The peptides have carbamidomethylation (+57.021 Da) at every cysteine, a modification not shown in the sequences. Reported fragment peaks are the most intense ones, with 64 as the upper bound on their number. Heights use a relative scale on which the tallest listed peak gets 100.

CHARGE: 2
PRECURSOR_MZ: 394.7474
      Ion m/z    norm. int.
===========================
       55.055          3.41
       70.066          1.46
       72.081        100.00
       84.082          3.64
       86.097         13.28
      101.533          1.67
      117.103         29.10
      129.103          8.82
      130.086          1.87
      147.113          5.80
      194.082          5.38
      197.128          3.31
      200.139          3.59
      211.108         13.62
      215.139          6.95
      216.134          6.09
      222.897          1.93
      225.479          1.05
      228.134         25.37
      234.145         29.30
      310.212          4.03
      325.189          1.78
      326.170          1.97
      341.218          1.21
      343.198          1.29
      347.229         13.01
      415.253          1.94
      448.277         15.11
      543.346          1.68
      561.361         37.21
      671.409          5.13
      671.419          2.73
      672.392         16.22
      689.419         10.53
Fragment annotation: 147.113 y1; 234.145 y2; 347.229 y3; 448.277 y4; 561.361 y5; 689.419 y6; 228.134 b2; 341.218 b3; 129.103 y1-H2O; 130.086 y1-NH3; 216.134 y2-H2O; 543.346 y5-H2O; 671.409 y6-H2O; 672.392 y6-NH3; 211.108 b2-NH3; 200.139 a2; 197.128 int(LT-H2O); 215.139 int(LT); 325.189 int(QLT-H2O); 343.198 int(QLT); 415.253 int(LTLS); 72.081 immonium V; 84.082 immonium K-NH3; 86.097 immonium L/I
Leading candidate: VQLTLSK [very high, 99%]
Mods: none
Explained intensity: 86%
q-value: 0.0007
Source protein: Uncharacterized protein (BJF96_g8704, A0A2J8BT39)
Residues: 43-49

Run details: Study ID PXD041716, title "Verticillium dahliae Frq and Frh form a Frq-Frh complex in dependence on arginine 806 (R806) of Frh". The sample originates from Verticillium dahliae JR2. Conditions of this sample: strain: JR2; material: mycelium; medium: simulated xylem medium; time: 2 days; extract: GFP pull-down eluate. Cleavage enzyme: trypsin. Data were collected on Q Exactive HF. Fragment peaks have been charge-reduced to 1+ wherever their charge could be determined.